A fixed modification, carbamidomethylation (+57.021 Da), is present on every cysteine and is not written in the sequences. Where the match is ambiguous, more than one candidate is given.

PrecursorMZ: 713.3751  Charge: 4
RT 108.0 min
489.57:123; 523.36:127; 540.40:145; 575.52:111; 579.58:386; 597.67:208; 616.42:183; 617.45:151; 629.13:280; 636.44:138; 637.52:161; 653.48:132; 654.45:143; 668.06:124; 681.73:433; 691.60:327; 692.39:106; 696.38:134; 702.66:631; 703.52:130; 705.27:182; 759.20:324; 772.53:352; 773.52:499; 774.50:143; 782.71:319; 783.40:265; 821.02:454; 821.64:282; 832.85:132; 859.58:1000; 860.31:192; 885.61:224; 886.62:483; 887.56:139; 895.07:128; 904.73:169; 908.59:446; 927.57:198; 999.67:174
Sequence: AGFDDGNRPIGSFLFVGPTGVGKTELAK, 0.90
PTMs: none | Chemical formula: C129H200N34O39 | Calculated mass: 2849.4712 Da | Explained intensity: 32% | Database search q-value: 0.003 | From protein: ATP-dependent Clp protease ATP-binding subunit ClpL (clpL, Q99R88) | Residues the ladder does not order: A1-G2, F3-D4, G6-I10, G11-S12, G17-K28
Peak assignments:
489.57:123 = ?; 523.36:127 = ?; 540.40:145 = ?; 575.52:111 = ?; 579.58:386 = y12^2+; 597.67:208 = ?; 616.42:183 = ?; 617.45:151 = ?; 629.13:280 = y13^2+; 636.44:138 = ?; 637.52:161 = ?; 653.48:132 = ?; 654.45:143 = ?; 668.06:124 = b13^2+; 681.73:433 = ?; 691.60:327 = ?; 692.39:106 = ?; 696.38:134 = ?; 702.66:631 = y14^2+; 703.52:130 = ?; 705.27:182 = ?; 759.20:324 = y15^2+; 772.53:352 = ?; 773.52:499 = ?; 774.50:143 = ?; 782.71:319 = y23^3+; 783.40:265 = ?; 821.02:454 = y24^3+; 821.64:282 = ?; 832.85:132 = y16^2+; 859.58:1000 = ?; 860.31:192 = ?; 885.61:224 = ?; 886.62:483 = ?; 887.56:139 = ?; 895.07:128 = ?; 904.73:169 = y18^2+; 908.59:446 = y26^3+; 927.57:198 = ?; 999.67:174 = ?

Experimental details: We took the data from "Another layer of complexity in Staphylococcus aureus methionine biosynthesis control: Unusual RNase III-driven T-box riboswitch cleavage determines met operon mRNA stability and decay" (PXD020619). Species: Staphylococcus aureus subsp. aureus str. Newman. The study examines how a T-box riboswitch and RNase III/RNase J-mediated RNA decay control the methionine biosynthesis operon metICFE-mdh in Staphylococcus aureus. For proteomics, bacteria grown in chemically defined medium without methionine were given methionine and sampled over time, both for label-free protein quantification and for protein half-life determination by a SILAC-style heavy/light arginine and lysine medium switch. Recorded for this sample: strain: Newman; material: cells; medium: chemically defined medium without methionine; treatment: methionine addition after methionine deprivation; dose: 10 mM methionine; time: 240 min after methionine addition; method: Orbitrap Elite, label-free. Proteins were digested with trypsin. MS/MS fragmentation: CID. Low-resolution MS/MS; allow 0.5 m/z on fragment masses.